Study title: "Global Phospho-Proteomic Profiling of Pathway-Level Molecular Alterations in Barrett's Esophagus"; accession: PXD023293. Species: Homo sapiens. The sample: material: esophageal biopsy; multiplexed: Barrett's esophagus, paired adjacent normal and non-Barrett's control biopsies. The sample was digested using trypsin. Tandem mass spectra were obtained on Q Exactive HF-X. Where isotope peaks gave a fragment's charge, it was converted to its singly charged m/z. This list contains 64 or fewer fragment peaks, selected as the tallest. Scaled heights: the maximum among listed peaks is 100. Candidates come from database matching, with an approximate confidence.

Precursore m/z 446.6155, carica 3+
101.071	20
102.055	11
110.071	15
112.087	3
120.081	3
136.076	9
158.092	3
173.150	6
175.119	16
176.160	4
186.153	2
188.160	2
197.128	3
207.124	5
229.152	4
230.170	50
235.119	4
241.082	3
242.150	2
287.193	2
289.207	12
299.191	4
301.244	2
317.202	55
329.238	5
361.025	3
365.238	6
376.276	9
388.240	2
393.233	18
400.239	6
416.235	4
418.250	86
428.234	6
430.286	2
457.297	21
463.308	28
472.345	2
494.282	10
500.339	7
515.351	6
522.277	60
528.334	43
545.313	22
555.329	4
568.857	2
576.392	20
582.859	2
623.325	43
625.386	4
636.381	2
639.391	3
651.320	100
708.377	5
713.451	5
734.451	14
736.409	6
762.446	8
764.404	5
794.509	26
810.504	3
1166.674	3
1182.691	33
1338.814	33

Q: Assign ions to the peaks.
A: 376.276 [y1] | 463.308 [y2] | 576.392 [y3] | 713.451 [y4] | 810.504 [y5] | 329.238 [b1] | 457.297 [b2] | 528.334 [b3] | 625.386 [b4] | 762.446 [b5] | 301.244 [a1] | 500.339 [a3] | 734.451 [a5] | 101.071 [imm(Q)] | 110.071 [imm(H)] | 230.170 [cleaved tag]

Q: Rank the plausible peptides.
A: [TMT6plex]-VQAPHLSK[TMT6plex], very high, 99%

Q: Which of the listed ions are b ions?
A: b1, b2, b3, b4 and b5.

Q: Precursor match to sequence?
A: Since the calculated m/z is 446.6150, the error works out to +1.0 ppm.

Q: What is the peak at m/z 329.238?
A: Peak m/z 329.238 -> b1: the first residue (V), charge 1+.